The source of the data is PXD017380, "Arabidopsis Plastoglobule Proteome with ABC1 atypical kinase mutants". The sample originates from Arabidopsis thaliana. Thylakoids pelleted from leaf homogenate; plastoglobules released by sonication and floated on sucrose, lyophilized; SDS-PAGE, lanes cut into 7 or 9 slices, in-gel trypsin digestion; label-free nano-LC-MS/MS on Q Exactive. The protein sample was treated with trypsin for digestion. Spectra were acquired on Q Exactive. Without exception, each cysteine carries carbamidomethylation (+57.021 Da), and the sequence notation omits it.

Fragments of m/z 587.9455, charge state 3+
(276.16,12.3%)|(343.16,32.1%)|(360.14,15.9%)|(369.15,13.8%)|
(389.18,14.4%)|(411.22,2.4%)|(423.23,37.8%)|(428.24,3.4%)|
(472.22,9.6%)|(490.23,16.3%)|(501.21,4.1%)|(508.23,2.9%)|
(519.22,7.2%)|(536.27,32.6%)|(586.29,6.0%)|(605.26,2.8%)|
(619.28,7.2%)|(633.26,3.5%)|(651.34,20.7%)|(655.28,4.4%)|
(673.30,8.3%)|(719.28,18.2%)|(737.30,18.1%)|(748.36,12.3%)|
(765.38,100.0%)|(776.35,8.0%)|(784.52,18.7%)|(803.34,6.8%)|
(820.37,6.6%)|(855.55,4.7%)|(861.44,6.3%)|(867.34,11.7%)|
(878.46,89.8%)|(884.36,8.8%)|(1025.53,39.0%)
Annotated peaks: y2+ +EK 276.16 | y3+ +F 423.23 | y5+ +DI 651.34 | y6+ +N 765.38 | y7+ +I 878.46 | y8+ +F 1025.53 | b4+ 389.18 | b7+ +M(ox)NS 737.30 | b8+ +F 884.36 | y6-NH3+ 748.36 | y7-NH3+ 861.44 | b7-CH4SO+ 673.30 | b7-H2O+ 719.28 | b8-CH4SO+ 820.37 | b8-NH3+ 867.34 | internal IND 343.16 | internal FIND 490.23
Putative IDs:
#1 AM(ox)GIM(ox)NSFINDIFEK | 99%
PTMs: oxidation on M2 and oxidation on M5 | Bond coverage: 7 of 14 | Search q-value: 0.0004 | Order not fixed by the main ion series: A1-I4, M5-S7, D11-I12, E14-K15